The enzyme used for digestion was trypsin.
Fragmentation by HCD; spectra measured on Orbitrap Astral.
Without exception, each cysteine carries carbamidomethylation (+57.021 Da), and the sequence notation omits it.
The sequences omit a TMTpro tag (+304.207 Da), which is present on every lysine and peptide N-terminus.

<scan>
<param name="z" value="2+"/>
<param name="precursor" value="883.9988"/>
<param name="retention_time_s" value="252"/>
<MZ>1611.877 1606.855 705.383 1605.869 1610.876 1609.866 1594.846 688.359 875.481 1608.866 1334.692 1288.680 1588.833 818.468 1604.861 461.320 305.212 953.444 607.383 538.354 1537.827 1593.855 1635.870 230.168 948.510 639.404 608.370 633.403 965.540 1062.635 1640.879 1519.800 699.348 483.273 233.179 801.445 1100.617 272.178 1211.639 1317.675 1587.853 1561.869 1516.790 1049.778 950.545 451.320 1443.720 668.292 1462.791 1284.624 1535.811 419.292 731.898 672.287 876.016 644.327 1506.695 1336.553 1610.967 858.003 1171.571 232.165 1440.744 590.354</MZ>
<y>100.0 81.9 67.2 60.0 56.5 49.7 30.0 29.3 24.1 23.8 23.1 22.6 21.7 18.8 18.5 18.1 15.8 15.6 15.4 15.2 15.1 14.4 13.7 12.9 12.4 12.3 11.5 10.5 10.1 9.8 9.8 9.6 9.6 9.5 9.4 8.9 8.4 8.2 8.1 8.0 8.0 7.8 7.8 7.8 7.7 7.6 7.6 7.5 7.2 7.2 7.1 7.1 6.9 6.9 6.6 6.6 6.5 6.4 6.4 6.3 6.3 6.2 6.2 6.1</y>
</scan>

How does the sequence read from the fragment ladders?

Since the precursor at m/z 883.9988 has charge 2+, its neutral mass is 1765.983 Da.

The y series goes from the C-terminus, and its starting value is water plus a proton (19.018):
y1 451.320: +432.302 = K(+304.21)
y2 538.354: +87.034 = S
y3 639.404: +101.050 = T
y ion 1062.635: +423.231 = a gap that this step does not resolve
Whole peptide (MH+) minus the last y ion: 704.36 = a gap that this step does not resolve

The b series is read from the N-terminus and starts from a proton (1.007):
b1 461.320: +460.313 = R with the terminal +304.21
b2 590.354: +129.034 = E
b3 705.383: +115.029 = D
b4 818.468: +113.085 = L/I
b5 965.540: +147.072 = F

b 965.540 plus y 639.404 differs from the neutral mass plus two protons by 163.05 = Y

matched_peptide = REDIFYTSK; calculated_mass = 1765.986 Da. Telling L from I takes more than these masses.

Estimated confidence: 99%
Interpreted peaks:
305.212 cleaved tag
451.320 y1
461.320 b1
483.273 b5^2
538.354 y2
590.354 b2
639.404 y3
688.359 b3-NH3
705.383 b3
801.445 b4-NH3
818.468 b4
875.481 precursor-NH3^2
948.510 b5-NH3
965.540 b5
1062.635 y6
1211.639 b7-H2O
1288.680 y8-H2O